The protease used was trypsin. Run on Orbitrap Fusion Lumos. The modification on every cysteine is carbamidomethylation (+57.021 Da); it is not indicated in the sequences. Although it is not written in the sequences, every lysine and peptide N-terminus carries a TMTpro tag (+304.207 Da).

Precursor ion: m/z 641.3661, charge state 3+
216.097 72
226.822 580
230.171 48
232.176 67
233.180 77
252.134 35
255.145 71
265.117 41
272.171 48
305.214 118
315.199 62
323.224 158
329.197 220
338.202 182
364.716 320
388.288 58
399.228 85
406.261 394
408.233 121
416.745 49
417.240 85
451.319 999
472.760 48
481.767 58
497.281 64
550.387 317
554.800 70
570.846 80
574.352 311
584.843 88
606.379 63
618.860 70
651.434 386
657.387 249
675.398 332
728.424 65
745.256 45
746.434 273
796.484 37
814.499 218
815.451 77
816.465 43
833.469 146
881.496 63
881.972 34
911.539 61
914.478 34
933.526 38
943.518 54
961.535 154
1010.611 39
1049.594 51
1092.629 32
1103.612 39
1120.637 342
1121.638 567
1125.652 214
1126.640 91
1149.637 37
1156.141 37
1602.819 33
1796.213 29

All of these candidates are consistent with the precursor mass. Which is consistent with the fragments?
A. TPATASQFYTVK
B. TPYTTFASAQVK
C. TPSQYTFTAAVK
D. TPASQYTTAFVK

Option: A; peptide: TPATASQFYTVK. Per candidate, the matched b and y ions number 9 for A, 3 for B, 3 for C and 4 for D.

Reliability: confident
Fragment ions:
ion	m/z
int SQ	216.097
int YT	265.117
whole tag	305.214
b1	406.261
y1	451.319
y2	550.387
b3	574.352
y3	651.434
b4-H2O	657.387
b4	675.398
b5-H2O	728.424
b5	746.434
y4-H2O	796.484
y4	814.499
b6-H2O	815.451
b6	833.469
b7-H2O	943.518